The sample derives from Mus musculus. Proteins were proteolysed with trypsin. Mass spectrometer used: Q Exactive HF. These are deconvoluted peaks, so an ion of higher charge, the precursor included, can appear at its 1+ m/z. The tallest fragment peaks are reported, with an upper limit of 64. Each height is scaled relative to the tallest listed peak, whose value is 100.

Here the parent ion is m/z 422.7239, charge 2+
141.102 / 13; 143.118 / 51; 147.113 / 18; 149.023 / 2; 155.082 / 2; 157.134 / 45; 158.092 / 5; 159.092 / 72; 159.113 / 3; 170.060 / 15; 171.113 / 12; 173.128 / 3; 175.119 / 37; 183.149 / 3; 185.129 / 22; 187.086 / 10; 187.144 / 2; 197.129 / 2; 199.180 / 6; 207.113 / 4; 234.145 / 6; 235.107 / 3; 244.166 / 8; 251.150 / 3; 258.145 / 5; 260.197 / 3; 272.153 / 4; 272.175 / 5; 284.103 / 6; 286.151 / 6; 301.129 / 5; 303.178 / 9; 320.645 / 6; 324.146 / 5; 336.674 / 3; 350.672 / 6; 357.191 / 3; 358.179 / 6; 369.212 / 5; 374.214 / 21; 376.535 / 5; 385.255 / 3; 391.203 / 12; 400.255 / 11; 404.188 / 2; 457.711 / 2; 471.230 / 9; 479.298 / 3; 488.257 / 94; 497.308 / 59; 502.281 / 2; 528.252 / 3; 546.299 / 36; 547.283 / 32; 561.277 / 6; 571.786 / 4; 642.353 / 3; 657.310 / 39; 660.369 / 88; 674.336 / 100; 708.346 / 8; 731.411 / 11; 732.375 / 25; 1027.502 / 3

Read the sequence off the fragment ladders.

Precursor m/z 422.7239 at 2+ works out to 843.433 Da neutral mass.

y ladder, starting at 19.018 for water plus a proton, read from the C-terminus:
y1 175.119: +156.101 = R
y2 303.178: +128.059 = Q
y3 374.214: +71.036 = A
y4 488.257: +114.043 = N
y5 674.336: +186.079 = W
What remains between the final y ion and the whole peptide (MH+)? 170.10 = perhaps A + V, or G + L/I (order unknown)

b series, N-terminal residue first, counted from a proton (1.007):
b2 171.113: +170.106 = perhaps A + V, or G + L/I (order unknown)
b3 357.191: +186.078 = W
b4 471.230: +114.039 = N
Step from the last b ion to MH+ less water: 355.20 = residues not identified by this step

That gives <170.106>WNAQR; these steps do not settle the rest.

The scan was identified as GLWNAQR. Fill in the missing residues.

GL weighs 170.106, for the gap of 170.106.
Whole peptide: calculated 843.435 Da, measured 843.433.

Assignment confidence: near certain
Assignments: 175.119 [y1], 303.178 [y2], 374.214 [y3], 488.257 [y4], 674.336 [y5], 171.113 [b2], 357.191 [b3], 471.230 [b4], 158.092 [y1-NH3], 286.151 [y2-NH3], 657.310 [y5-NH3], 143.118 [a2], 301.129 [int(WN)], 159.092 [imm W]